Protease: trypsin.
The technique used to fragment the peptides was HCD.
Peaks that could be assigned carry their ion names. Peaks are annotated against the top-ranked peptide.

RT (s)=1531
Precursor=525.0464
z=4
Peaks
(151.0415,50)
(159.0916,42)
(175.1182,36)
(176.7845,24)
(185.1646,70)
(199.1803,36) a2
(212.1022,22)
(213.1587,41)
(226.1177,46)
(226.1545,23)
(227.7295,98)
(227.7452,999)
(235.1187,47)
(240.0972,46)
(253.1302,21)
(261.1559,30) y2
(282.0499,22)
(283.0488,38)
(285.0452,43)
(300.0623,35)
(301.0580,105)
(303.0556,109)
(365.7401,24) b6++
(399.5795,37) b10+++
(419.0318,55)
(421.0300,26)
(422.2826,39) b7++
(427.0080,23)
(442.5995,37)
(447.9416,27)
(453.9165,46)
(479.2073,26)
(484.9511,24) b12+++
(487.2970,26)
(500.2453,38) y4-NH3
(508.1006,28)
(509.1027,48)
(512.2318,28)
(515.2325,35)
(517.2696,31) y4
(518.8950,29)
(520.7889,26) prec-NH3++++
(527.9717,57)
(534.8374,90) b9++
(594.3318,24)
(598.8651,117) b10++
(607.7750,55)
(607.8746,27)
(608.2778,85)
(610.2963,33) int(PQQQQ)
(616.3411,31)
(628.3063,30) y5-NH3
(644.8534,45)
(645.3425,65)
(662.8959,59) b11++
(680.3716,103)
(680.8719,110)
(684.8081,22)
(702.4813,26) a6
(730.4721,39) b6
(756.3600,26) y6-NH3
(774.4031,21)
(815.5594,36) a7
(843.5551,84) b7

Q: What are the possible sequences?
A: LILRPHLPQQQQQQQNK (prob. 0.99)

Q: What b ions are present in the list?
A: b6, b7, b9, b10, b11 and b12.

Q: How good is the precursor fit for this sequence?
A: Error in ppm: -1.8 (calculated m/z 525.0474).

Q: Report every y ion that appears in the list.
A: y2 and y4.

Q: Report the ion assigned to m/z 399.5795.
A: The ion at m/z 399.5795 is b10+++, corresponding to the first 10 residues (LILRPHLPQQ), charge 3+.